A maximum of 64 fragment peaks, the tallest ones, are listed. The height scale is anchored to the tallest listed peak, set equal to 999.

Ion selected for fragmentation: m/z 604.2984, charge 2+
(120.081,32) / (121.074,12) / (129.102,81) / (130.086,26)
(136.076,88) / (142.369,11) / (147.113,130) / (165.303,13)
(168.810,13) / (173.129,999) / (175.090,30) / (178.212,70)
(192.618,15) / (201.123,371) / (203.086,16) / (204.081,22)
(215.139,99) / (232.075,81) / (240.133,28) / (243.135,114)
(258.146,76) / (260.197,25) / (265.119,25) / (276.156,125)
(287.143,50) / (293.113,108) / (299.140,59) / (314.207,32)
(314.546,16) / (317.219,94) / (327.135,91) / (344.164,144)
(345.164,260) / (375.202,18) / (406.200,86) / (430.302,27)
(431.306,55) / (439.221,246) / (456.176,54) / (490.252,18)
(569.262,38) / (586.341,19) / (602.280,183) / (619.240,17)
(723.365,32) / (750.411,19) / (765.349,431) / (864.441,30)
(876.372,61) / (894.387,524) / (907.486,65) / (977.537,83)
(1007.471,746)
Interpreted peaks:
y1-H2O	129.102
y1-NH3	130.086
Imm-Y	136.076
y1	147.113
a2	173.129
b2	201.123
internal-LE-CO	215.139
internal-LE	243.135
y2-H2O	258.146
internal-EY-CO	265.119
y2	276.156
internal-EY	293.113
internal-YY-CO	299.140
b3	314.207
internal-YY	327.135
internal-LEY	406.200
y3	439.221
internal-EYY	456.176
internal-LEYY	569.262
y4	602.280
internal-EYYY	619.240
y5	765.349
y6-H2O	876.372
y6	894.387
y7	1007.471
Assignment: SLLEYYYEK
How sure: 99%
Other candidates: none
Chemical formula: C58H82N10O18; Precursor error: +1.2 ppm; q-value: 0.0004; Protein's organism: Trichoplusia ni; Residues the ladder does not order: S1-L2

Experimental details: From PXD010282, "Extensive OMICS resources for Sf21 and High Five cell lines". The study covers Spodoptera frugiperda and Trichoplusia ni. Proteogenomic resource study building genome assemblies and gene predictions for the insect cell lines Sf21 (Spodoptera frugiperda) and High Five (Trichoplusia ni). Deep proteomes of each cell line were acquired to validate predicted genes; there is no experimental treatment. Sample details: strain: High Five; material: cells; extract: tryptic peptides, high pH reversed-phase prefractionated; method: MaxQuant Andromeda peak list, HCD FTMS. The proteins had been digested by trypsin. Note that fragments of known charge are reported as if singly charged.